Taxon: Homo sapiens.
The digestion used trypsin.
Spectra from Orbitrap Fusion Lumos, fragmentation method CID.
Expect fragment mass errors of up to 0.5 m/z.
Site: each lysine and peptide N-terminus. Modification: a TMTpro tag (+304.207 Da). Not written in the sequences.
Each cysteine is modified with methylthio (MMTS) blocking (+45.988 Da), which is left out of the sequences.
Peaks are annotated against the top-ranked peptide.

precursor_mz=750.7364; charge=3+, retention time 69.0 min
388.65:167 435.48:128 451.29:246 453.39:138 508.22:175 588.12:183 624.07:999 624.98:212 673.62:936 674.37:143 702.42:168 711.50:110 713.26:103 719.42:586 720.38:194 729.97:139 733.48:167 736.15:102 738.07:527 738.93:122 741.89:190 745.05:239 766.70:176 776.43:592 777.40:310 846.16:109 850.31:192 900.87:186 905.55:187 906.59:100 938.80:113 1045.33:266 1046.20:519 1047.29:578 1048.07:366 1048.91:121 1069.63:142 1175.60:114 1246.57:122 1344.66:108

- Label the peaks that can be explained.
  451.29 is y1+; 508.22 is y2+; 776.43 is y5+; 388.65 is y5++; 905.55 is y6+; 453.39 is y6++; 1175.60 is b8+; 1246.57 is b9+; 624.07 is b9++; 673.62 is b10++; 738.07 is b11++; 900.87 is b15++; 702.42 is y4-NH3+; 588.12 is y9++ or b8++; 719.42 is y4+ or b4+; 766.70 is y12++ or b12++; 850.31 is b5+ or y14-H2O++; 745.05 is precursor-H2O+++; 777.40 is y5+ isotope; 906.59 is y6+ isotope

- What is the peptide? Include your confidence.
  LDADMPEVAVEGPNGK (0.99)